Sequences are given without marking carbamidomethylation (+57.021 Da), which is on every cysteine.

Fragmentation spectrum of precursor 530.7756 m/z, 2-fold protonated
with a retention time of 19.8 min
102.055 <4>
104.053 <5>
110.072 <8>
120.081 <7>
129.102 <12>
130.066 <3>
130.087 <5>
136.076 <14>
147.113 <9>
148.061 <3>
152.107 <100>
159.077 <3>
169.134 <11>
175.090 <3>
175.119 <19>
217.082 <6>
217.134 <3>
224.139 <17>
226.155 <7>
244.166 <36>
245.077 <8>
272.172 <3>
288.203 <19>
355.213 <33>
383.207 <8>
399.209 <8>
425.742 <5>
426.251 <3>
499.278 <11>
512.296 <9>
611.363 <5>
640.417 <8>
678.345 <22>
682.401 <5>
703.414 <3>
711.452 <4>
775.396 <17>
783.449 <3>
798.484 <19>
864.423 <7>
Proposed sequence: K[+68.0262]WFGTEPK (0.99)
Modified residues: crotonylation on K1
Matched intensity: 34%
Bond coverage: 4 of 7
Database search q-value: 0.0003
Protein's organism: Escherichia coli
Precursor neutral mass: 1059.537 Da
Interpreted peaks:
- 102.055: immonium E
- 120.081: immonium F
- 129.102: y_1-H2O
- 130.087: y_1-NH3
- 147.113: y_1
- 169.134: a_1
- 226.155: y_2-H2O
- 244.166: y_2
- 355.213: a_2
- 383.207: b_2
- 678.345: y_6
- 864.423: y_7

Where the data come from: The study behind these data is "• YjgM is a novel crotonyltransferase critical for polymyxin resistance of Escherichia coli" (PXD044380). Source species: Escherichia coli. The proteins had been digested by trypsin. Acquisition details: instrument Q Exactive, fragmentation HCD.